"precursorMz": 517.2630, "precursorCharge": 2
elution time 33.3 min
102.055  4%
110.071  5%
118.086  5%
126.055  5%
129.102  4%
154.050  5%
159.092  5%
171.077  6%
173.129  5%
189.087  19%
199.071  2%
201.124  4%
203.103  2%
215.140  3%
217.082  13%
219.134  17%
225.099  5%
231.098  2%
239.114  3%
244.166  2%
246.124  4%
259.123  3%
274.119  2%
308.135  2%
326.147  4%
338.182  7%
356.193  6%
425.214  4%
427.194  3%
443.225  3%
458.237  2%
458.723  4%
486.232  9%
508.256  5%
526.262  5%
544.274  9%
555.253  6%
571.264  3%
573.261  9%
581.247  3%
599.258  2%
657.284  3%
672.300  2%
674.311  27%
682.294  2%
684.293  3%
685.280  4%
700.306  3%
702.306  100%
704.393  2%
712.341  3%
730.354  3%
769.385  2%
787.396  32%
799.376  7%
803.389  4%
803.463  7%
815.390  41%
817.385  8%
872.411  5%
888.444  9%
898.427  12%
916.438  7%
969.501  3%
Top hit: REAESELTV (99%)
Chemical formula: C42H72N12O18
Theoretical neutral mass: 1032.5088 Da
Error: +2.6 ppm
Protein's organism: Homo sapiens
Precursor neutral mass: 1032.511 Da
Stretches of unproven order: R1-E4
Assignments:
702.306	b6
815.390	b7
787.396	a7
674.311	a6
189.087	ES-CO internal
219.134	y2
217.082	ES internal
898.427	b8-H2O
888.444	a8
486.232	b4
573.261	b5
916.438	b8
555.253	b5-H2O
118.086	y1
508.256	p-H2O(2+)
685.280	b6-NH3
458.723	b8(2+)
102.055	immonium E
201.124	y2-H2O
684.293	b6-H2O
215.140	LT internal
199.071	ES-H2O internal
458.237	a4

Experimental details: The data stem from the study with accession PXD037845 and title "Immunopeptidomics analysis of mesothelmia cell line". Sample organism: Homo sapiens. The analysis was done without digesting the sample with a protease. Instrument = Orbitrap Fusion.